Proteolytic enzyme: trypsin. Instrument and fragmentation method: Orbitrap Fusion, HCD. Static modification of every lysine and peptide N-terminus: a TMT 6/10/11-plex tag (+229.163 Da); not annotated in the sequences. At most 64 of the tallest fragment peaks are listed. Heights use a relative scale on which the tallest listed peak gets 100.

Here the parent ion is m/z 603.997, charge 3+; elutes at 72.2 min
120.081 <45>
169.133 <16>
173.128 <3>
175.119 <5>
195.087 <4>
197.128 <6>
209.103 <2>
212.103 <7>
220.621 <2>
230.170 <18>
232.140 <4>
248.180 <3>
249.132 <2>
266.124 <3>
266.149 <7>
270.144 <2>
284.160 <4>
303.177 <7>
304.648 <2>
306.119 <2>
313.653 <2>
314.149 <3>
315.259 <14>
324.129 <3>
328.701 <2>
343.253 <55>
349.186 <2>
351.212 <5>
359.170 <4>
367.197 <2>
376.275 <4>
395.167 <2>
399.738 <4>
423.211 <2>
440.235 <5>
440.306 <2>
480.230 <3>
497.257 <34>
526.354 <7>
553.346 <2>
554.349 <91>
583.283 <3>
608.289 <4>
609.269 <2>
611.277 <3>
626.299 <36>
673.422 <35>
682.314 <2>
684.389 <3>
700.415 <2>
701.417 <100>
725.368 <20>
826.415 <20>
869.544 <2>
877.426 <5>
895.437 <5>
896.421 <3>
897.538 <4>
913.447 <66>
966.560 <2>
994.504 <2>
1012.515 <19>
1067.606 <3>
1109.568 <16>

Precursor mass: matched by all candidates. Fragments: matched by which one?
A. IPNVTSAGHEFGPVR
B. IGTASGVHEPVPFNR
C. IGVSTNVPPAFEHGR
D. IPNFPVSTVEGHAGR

The answer is D.

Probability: 0.99
Fragment annotation: 120.081 = immonium F, 169.133 = internal-PV-CO, 175.119 = y1, 195.087 = internal-GH, 197.128 = internal-PV, 209.103 = internal-HA, 212.103 = internal-PN, 220.621 = y4²⁺, 230.170 = cleaved tag, 232.140 = y2, 249.132 = y5²⁺, 266.124 = internal-GHA, 266.149 = internal-PVS-H2O, 284.160 = internal-PVS, 303.177 = y3, 304.648 = y6-H2O²⁺, 306.119 = internal-EGH-H2O, 313.653 = y6²⁺, 315.259 = a1, 324.129 = internal-EGH, 343.253 = b1, 359.170 = internal-PNF, 395.167 = internal-EGHA, 423.211 = y4-NH3, 440.235 = y4, 440.306 = b2, 480.230 = y5-NH3, 497.257 = y5, 526.354 = a3, 554.349 = b3, 608.289 = y6-H2O, 609.269 = y6-NH3, 626.299 = y6, 673.422 = a4, 684.389 = b4-NH3, 701.417 = b4, 725.368 = y7, 826.415 = y8, 869.544 = a6, 895.437 = y9-H2O, 896.421 = y9-NH3, 897.538 = b6, 913.447 = y9, 966.560 = b7-H2O, 994.504 = y10-H2O, 1012.515 = y10, 1067.606 = b8-H2O, 1109.568 = y11